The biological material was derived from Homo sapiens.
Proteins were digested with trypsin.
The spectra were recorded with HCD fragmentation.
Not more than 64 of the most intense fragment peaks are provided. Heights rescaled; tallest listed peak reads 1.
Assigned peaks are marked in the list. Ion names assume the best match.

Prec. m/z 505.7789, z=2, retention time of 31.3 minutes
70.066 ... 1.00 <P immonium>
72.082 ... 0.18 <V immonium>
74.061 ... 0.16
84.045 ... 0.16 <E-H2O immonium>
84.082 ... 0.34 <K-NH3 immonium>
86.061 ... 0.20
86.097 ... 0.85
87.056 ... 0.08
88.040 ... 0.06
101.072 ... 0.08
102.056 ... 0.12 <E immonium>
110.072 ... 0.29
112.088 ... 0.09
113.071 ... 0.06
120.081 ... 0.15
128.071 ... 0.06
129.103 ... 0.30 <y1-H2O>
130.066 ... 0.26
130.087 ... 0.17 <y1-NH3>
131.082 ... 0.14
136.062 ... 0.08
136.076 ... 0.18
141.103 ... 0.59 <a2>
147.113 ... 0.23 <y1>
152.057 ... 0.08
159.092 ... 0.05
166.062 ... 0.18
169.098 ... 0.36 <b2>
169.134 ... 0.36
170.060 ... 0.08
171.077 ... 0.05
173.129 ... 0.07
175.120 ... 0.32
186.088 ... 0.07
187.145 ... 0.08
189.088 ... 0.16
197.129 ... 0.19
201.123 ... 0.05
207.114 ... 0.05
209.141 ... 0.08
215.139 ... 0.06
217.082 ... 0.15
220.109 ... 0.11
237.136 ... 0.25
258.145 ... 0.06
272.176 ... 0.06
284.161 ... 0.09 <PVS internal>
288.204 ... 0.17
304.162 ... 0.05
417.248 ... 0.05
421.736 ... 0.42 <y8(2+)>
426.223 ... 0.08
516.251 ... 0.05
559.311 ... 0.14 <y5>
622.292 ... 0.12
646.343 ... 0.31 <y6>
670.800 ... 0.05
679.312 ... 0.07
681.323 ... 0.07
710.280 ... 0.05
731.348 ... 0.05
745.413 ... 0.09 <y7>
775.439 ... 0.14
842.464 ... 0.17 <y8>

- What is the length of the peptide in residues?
  10 residues.

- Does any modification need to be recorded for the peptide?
  Nope.

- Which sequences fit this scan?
  PAPVSPESVK
Confidence in the match: 0.99
Other candidates: none

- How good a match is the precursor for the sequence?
  From the calculated m/z, 505.7795, an error of -1.2 ppm follows.